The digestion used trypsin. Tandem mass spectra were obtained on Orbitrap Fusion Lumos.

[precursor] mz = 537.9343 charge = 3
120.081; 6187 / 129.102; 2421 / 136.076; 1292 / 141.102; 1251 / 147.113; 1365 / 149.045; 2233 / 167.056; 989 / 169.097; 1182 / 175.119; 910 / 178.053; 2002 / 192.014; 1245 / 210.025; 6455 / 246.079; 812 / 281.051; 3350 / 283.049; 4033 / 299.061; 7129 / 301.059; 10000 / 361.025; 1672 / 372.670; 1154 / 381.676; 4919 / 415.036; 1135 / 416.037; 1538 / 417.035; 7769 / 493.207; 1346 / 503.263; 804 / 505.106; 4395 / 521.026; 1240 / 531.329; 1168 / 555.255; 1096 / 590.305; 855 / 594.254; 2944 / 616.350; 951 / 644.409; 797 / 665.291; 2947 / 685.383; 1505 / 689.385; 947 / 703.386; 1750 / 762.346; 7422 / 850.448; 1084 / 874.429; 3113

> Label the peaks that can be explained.
120.081  imm. F
129.102  y1-H2O
147.113  y1
372.670  y7-H2O 2+
381.676  y7 2+
493.207  y4
503.263  b4
594.254  y5
616.350  b5
665.291  y6
703.386  b6
762.346  y7
850.448  b7

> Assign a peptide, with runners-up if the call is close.
M(ox)KLNISFPATGC(cam)Q(deam)K (confident, 98%)

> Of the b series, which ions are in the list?
b4, b5, b6 and b7.

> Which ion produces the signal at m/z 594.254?
mz=594.254; ion=y5; description=the last 5 residues (TGCQK), charge 1+

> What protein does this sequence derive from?
Small ribosomal subunit protein eS6 (RPS6, P62753), residues 1 to 14.

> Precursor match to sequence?
Error +0.9 ppm vs. calculated m/z 537.9338.